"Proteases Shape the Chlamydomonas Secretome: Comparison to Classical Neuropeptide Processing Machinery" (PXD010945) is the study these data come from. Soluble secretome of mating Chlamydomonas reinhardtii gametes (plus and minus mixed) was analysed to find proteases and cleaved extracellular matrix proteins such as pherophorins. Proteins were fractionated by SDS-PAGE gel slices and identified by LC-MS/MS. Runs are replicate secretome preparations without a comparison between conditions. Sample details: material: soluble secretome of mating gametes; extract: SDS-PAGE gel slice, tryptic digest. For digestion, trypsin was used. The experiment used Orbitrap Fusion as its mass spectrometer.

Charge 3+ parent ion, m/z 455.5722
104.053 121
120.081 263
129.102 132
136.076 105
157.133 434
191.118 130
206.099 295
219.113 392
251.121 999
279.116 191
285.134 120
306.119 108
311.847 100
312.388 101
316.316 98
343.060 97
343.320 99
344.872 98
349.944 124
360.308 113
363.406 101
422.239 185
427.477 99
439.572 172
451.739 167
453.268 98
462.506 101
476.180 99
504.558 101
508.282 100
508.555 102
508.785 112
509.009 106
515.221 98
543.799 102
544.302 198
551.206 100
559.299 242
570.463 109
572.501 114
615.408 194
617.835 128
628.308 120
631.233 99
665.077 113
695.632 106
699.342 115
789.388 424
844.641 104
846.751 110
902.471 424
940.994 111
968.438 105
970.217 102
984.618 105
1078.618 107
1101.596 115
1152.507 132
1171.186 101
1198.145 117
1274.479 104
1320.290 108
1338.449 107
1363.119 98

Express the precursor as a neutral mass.
1363.695 Da [(m/z − 1.00728) × 3].

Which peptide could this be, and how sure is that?
MFAILTEHFAGK
Reliability: 0.99

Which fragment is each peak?
- immonium M, 104.053
- immonium F, 120.081
- y1-H2O, 129.102
- a2, 251.121
- b2, 279.116
- y4, 422.239
- y8++, 451.739
- y9++, 508.282
- y9++ iso1, 508.785
- internal-TEHF, 515.221
- y10++, 543.799
- y5, 559.299
- y7, 789.388
- y8, 902.471

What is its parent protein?
threonine--tRNA ligase (CHLRE_06g273300v5, A0A2K3DNH7), residues 562 to 573.

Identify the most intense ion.
The signal at m/z 251.121 corresponds to a2, namely the first 2 residues (MF), charge 1+, minus CO.

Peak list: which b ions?
b2.